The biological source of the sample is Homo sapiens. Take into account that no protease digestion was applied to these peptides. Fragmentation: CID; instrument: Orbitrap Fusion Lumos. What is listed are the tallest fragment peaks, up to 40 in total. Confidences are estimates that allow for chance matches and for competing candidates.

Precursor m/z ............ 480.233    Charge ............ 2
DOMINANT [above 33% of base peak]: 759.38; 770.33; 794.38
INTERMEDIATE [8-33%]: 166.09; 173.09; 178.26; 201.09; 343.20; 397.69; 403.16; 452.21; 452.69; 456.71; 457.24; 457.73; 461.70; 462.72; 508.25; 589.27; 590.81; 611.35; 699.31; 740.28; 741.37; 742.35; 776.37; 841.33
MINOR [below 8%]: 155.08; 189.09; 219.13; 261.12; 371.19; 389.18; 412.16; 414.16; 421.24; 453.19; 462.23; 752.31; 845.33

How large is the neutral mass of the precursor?
First m/z − 1.00728, then × 2: 958.451 Da.

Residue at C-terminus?
F (phenylalanine).

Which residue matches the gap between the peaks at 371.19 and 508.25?
The match is histidine (H): gap 137.06, residue mass 137.06.

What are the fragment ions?
166.09 = y1 +F | 452.21 = y4 +TGQ | 589.27 = y5 +H | 759.38 = y7 +GI | 201.09 = b2 +AE | 371.19 = b4 +GI | 508.25 = b5 +H | 794.38 = b8 +TGQ | 397.69 = b8++ | 741.37 = y7-H2O | 742.35 = y7-NH3 | 776.37 = b8-H2O | 389.18 = b8-NH3++ | 173.09 = a2 | 343.20 = a4

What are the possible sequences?
AEGIHTGQF
Posterior probability: 99%